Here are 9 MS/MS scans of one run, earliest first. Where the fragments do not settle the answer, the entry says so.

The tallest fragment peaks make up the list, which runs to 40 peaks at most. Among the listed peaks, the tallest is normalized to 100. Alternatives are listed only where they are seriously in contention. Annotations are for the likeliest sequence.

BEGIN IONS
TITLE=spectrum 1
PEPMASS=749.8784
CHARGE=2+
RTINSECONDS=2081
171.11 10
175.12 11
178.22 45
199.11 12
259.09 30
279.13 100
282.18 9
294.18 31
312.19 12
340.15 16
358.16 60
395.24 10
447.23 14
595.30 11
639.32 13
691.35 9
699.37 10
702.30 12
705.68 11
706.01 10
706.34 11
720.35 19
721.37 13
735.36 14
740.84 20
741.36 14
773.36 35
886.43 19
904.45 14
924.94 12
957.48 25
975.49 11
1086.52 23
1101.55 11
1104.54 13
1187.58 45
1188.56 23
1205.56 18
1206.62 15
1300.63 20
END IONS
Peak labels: -
Proposed peptides: unidentified
Neutral mass: 1497.742 Da

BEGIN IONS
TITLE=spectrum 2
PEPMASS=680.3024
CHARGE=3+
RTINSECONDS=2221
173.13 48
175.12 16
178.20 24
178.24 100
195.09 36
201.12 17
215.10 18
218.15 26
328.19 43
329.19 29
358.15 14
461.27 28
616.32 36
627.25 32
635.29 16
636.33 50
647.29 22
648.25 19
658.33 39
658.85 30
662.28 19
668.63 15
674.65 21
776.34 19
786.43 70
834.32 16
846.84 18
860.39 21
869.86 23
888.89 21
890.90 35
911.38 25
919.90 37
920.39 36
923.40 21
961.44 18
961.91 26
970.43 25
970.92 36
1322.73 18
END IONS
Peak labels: [(218.15, "y2"), (461.27, "y5"), (786.43, "y8"), (776.34, "y14++"), (919.90, "y17++"), (970.43, "y18++"), (647.29, "y18+++"), (201.12, "b2"), (911.38, "y17-NH3++"), (961.91, "y18-NH3++"), (173.13, "a2")]
Proposed peptides:
1. VTTADNFSYTDPIDGSVAK + a calcium ion in place of two protons (+37.947 Da) (site open) [low]
Neutral mass: 2037.885 Da

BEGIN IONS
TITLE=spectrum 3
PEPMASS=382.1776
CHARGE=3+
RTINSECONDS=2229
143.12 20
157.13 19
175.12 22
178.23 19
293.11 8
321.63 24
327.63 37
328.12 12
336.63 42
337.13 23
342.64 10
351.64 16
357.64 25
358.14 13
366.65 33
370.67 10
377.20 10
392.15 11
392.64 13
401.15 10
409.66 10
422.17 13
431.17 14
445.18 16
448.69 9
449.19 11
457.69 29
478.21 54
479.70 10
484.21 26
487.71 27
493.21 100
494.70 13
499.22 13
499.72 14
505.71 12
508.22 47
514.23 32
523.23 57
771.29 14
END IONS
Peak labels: [(175.12, "y1"), (377.20, "y3"), (431.17, "y7++"), (487.71, "y8++"), (523.23, "y9++"), (514.23, "y9-H2O++"), (143.12, "a2")]
Proposed peptides:
1. VALESMVMAR + a calcium ion in place of two protons (+37.947 Da) (site open) [high]
Neutral mass: 1143.511 Da

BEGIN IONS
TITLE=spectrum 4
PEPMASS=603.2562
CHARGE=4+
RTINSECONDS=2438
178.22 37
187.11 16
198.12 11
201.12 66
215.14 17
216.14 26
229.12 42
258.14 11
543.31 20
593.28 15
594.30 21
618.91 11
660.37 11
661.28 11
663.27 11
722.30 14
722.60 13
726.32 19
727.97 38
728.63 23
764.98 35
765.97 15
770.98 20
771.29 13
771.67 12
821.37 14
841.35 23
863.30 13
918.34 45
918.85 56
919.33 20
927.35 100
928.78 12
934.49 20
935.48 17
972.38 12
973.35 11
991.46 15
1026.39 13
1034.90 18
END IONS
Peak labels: [(726.32, "y6"), (841.35, "y7"), (972.38, "y8"), (927.35, "y15++"), (661.28, "y16+++"), (1034.90, "y17++"), (727.97, "y18+++"), (770.98, "y19+++"), (229.12, "b2"), (821.37, "b7"), (663.27, "b11++"), (258.14, "y2-H2O"), (722.30, "y12-NH3++"), (918.34, "y15-H2O++"), (918.85, "y15-NH3++"), (1026.39, "y17-NH3++"), (201.12, "a2"), (198.12, "internal SK-H2O"), (216.14, "internal SK")]
Proposed peptides:
1. VELSKPEEMDELMDSEAYEK with a calcium ion in place of two protons (+37.947 Da); the site is not settled [high]
Neutral mass: 2408.996 Da

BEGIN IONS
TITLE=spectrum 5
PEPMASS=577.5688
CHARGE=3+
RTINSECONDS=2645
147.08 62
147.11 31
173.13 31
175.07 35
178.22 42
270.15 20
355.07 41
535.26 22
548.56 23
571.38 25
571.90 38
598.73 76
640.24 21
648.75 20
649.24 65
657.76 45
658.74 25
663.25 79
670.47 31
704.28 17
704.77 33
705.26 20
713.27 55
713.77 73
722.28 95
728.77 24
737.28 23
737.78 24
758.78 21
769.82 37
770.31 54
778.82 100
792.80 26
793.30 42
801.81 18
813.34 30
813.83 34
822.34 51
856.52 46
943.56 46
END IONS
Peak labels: [(147.11, "y1"), (535.26, "y4"), (657.76, "y11++"), (722.28, "y12++"), (778.82, "y13++"), (822.34, "y14++"), (548.56, "y14+++"), (175.07, "b2"), (648.75, "y11-H2O++"), (649.24, "y11-NH3++"), (713.27, "y12-H2O++"), (713.77, "y12-NH3++"), (769.82, "y13-H2O++"), (770.31, "y13-NH3++"), (813.34, "y14-H2O++"), (813.83, "y14-NH3++"), (270.15, "b3-H2O"), (147.08, "a2"), (571.90, "prec-NH3+++")]
Proposed peptides:
1. SSIESTFGSFDEMQK, carrying a calcium ion in place of two protons (+37.947 Da) at an undetermined site [low]
Neutral mass: 1729.685 Da

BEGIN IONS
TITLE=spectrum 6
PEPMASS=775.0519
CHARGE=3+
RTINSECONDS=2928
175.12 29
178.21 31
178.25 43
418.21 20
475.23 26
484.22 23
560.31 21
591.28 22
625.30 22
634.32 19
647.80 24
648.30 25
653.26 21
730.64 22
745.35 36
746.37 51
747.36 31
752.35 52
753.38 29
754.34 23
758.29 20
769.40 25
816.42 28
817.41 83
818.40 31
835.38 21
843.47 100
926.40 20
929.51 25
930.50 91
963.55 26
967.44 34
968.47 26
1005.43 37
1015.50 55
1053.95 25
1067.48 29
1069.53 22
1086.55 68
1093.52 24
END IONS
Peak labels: [(560.31, "y6"), (746.37, "y8"), (817.41, "y9"), (930.50, "y10"), (752.35, "b6"), (967.44, "b8"), (484.22, "b8++"), (647.80, "b11++"), (835.38, "b7-H2O"), (475.23, "b8-H2O++"), (648.30, "b11++ isotope")]
Proposed peptides:
1. HHNTYVTNVNNVLAGEN[Deamidated]GGALK [moderate]
Neutral mass: 2322.134 Da

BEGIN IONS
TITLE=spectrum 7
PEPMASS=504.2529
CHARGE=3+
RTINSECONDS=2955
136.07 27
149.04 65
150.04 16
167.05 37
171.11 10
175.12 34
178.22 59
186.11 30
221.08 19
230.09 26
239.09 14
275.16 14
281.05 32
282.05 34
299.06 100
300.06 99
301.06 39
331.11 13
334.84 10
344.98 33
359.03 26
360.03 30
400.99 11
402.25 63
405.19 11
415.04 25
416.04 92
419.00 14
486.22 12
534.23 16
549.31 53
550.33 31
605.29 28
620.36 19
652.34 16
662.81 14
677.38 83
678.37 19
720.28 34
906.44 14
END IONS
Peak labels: [(175.12, "y1"), (402.25, "y4"), (549.31, "y5"), (275.16, "y5++"), (620.36, "y6"), (677.38, "y7"), (534.23, "b5"), (720.28, "b7")]
Proposed peptides:
1. SM[Oxidation]GLEADLGAFGGIR with an M+1 precursor [very high]
PTMs: oxidation on M2
Theoretical neutral mass: 1508.7293 Da
Neutral mass: 1509.737 Da (M+1 peak)
Order taken from the database: S1-E5, A6-D7, G12-I14

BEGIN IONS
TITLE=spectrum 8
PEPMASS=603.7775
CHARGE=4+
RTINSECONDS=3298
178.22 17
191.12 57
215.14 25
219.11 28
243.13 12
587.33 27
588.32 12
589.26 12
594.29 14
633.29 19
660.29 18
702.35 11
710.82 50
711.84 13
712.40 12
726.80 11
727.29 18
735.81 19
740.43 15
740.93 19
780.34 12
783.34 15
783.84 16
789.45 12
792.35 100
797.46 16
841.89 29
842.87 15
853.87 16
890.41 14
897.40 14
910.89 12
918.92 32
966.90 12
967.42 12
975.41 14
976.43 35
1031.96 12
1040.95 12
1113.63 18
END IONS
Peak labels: [(660.29, "y12++"), (710.82, "y13++"), (792.35, "y14++"), (841.89, "y15++"), (890.41, "y16++"), (918.92, "y17++"), (976.43, "y18++"), (1040.95, "y19++"), (219.11, "b2"), (633.29, "b6"), (783.34, "y14-H2O++"), (783.84, "y14-NH3++"), (967.42, "y18-H2O++"), (1031.96, "y19-H2O++"), (191.12, "a2"), (215.14, "internal LE-CO"), (243.13, "internal LE")]
Proposed peptides:
1. AFLEDGPVYTNISGGPHMIENL with a calcium ion in place of two protons (+37.947 Da) (unlocalised) [low]
Neutral mass: 2411.081 Da

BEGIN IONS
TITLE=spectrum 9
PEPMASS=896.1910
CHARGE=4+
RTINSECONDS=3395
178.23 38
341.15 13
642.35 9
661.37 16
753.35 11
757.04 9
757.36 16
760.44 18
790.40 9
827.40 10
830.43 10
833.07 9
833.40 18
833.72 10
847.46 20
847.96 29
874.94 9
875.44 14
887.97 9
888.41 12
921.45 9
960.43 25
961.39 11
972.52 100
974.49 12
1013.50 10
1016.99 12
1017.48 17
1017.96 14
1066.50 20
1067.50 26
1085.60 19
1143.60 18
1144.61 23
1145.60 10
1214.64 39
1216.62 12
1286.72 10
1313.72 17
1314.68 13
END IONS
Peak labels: [(661.37, "y7"), (760.44, "y8"), (972.52, "y10"), (1085.60, "y11"), (1214.64, "y12"), (1313.72, "y13"), (960.43, "b20++"), (1066.50, "b22++"), (757.04, "b23+++"), (833.07, "b25+++"), (974.49, "b29+++"), (341.15, "b4-H2O"), (833.40, "b25+++ isotope")]
Proposed peptides:
1. VDGSVGTVGITSHAADELGDIVHVELPDVGASVTAR + a calcium ion in place of two protons (+37.947 Da) (site open) [low]
Neutral mass: 3580.735 Da

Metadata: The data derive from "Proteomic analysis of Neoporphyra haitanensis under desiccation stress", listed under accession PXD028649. The sample comes from Pyropia haitanensis. Recorded for this sample: material: thalli; treatment: desiccation to 5% relative water content. The peptides come from proteins digested with trypsin. Fragment spectra were generated by HCD and measured on Orbitrap Fusion Lumos.